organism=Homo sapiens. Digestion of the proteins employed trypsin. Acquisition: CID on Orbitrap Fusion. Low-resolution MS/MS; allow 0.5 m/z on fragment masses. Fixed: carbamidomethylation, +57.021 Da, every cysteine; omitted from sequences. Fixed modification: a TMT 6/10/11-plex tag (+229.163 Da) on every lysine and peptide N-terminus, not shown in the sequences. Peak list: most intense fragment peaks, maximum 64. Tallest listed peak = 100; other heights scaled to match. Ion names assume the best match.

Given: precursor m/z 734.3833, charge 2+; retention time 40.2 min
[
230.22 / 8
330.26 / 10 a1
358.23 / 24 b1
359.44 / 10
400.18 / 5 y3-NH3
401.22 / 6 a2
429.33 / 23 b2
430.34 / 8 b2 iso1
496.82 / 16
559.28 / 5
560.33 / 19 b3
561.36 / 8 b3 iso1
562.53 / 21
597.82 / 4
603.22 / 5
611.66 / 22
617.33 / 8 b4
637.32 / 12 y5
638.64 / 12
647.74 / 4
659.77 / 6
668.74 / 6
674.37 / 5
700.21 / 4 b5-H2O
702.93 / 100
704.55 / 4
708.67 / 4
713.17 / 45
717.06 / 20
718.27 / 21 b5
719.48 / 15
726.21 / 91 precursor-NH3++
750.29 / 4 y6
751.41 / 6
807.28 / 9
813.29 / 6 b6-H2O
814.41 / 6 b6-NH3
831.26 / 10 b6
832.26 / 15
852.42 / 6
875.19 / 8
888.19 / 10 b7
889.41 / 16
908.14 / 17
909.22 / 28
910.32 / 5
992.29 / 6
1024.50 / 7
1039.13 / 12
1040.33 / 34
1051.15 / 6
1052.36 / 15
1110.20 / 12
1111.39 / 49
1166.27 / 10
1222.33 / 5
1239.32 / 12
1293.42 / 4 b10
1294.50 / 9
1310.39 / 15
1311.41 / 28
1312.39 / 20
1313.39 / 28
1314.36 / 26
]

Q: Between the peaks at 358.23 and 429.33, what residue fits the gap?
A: Gap of 71.10 observed, consistent with residue mass 71.04 for alanine (A).

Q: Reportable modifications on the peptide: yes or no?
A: No, none to report.

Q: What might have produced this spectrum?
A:
#1 QAMGTIGYNQR - very strong, 99%

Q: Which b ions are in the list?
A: b1, b2, b3, b4, b5, b6, b7 and b10.

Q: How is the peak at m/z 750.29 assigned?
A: The ion observed at m/z 750.29 is y6. It represents the last 6 residues (IGYNQR), charge 1+.